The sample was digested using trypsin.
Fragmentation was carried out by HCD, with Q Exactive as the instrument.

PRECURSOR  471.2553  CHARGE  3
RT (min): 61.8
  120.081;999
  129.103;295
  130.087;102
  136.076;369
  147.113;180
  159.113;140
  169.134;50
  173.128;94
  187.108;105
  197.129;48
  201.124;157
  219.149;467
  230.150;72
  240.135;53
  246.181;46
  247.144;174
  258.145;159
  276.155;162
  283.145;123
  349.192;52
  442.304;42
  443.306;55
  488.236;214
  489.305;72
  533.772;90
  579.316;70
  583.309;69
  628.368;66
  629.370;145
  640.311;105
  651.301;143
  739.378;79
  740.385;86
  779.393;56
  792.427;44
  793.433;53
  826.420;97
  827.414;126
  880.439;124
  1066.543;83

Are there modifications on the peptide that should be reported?
Modifications to report: none.

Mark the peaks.
- F immonium, 120.081
- y(1)-H2O, 129.103
- y(1)-NH3, 130.087
- Y immonium, 136.076
- y(1), 147.113
- int VS-CO, 159.113
- int VT-CO, 173.128
- int VS, 187.108
- int VT, 201.124
- a(2), 219.149
- int TK, 230.150
- b(2), 247.144
- y(2)-H2O, 258.145
- y(2), 276.155
- y(4), 488.236
- y(9)++, 533.772
- y(10)++, 583.309
- y(5), 651.301
- y(6), 779.393
- y(7), 880.439
- y(9), 1066.543

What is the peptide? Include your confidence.
  VFVSVTKYPDEK | 0.99

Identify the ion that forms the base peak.
Assignment for m/z 120.081: F immonium, i.e. the immonium ion of phenylalanine.

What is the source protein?
Ceramide synthase 5 (Cers5, Q9D6K9), residues 95 to 106.

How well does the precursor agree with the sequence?
Calc. m/z 471.2538, error +3.2 ppm.